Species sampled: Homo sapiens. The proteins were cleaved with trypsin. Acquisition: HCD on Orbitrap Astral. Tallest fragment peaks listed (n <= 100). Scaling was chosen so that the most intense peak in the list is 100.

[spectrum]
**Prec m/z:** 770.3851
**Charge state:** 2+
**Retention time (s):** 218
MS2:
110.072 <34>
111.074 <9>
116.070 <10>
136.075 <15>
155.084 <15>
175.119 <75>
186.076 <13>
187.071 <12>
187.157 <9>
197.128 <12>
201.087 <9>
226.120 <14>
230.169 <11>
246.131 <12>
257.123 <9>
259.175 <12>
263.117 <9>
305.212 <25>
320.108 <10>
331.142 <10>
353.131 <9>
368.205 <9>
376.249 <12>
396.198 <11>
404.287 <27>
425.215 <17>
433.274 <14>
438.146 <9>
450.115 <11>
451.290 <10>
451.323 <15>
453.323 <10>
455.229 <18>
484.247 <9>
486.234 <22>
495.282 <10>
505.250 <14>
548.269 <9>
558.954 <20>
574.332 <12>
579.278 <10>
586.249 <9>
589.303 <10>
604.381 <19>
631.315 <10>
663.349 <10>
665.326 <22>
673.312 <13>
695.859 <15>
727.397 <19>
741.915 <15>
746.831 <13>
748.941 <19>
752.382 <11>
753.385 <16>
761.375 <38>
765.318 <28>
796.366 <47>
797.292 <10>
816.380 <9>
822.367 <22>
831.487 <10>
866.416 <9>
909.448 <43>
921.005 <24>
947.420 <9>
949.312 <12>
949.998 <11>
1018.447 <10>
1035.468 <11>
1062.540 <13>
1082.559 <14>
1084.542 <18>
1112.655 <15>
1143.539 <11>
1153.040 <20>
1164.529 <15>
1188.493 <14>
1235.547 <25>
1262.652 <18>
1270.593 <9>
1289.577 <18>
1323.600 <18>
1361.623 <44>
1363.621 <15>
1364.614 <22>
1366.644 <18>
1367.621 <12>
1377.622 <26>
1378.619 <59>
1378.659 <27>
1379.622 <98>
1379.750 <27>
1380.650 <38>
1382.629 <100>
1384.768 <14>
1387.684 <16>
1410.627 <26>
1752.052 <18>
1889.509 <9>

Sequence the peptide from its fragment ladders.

The 2+ precursor ion, m/z 770.3851, has neutral mass 1538.756 Da.

y fragments, read from the C-terminus, starting with one water and one proton (19.018):
y1 175.119: +156.101 = R
y? 631.315: +456.196 = residues left unassigned
y? 1035.468: +404.153 = residues left unassigned
MH+ exceeds the last y ion by 504.29, corresponding to a gap that could be A + E, after taking off the terminal +304.21

b ladder, read from the N-terminal end, beginning with a proton (1.007):
b1 376.249: +375.242 = A with the terminal +304.21
b3 665.326: +289.077 = a gap that could be C(+57.02) + E
b4 796.366: +131.040 = M
b5 909.448: +113.082 = L/I

Between the cleavages of b 376.249 and y 1035.468, by the precursor mass: 129.05 = E
Between the cleavages of b 665.326 and y 1035.468, by the precursor mass: 160.02 = C(+57.02)

So far the sequence reads [TMTpro]-AEC[Carbamidomethyl]ML[456.196]R, with masses in place of the unread parts. I and L are not distinguished.

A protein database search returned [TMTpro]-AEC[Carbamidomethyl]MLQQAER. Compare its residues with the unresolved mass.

Gap 456.196 -> QQAE (456.197)
Total: 1538.751 Da calculated, 1538.756 Da from the precursor.

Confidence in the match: 99%
Fragment annotation: 175.119 [y(1)]; 305.212 [intact tag]; 376.249 [b(1)]; 486.234 [y(4)-NH3]; 631.315 [y(5)]; 665.326 [b(3)]; 761.375 [precursor-H2O²⁺]; 796.366 [b(4)]; 909.448 [b(5)]; 1018.447 [y(8)-NH3]; 1035.468 [y(8)]